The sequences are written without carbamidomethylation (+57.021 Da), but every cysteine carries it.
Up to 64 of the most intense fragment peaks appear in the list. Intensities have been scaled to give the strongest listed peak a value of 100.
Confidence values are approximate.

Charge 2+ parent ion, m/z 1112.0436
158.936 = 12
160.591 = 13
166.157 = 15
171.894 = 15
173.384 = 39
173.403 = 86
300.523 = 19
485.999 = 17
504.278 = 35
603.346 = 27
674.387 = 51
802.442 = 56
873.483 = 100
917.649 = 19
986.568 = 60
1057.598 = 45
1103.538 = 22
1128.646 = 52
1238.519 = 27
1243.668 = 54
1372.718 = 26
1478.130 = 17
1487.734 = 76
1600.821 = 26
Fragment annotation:
ion	m/z
y4	504.278
y5	603.346
y6	674.387
y7	802.442
y8	873.483
y9	986.568
y10	1057.598
p-NH3++	1103.538
y11	1128.646
y12	1243.668
y13	1372.718
y14	1487.734
y15	1600.821
Likeliest peptide: VGYTSDLDEDAALAQAVTEVR 99%
PTMs: none
Molecular formula: C94H151N25O37
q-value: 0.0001
Source protein: Ribbon-helix-helix protein CopG domain-containing protein (FEAC_25430, A0A0D8FRE8)
Location: 60-80

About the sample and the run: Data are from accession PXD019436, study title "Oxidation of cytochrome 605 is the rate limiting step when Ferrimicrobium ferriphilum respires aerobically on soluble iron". Taxon: Ferrimicrobium acidiphilum DSM 19497. Sample conditions: run type: fraction series; strain: DSM 19497; material: cells; fraction: basic reverse phase fraction 06. Protein cleavage by trypsin. Measured on Orbitrap Fusion (HCD).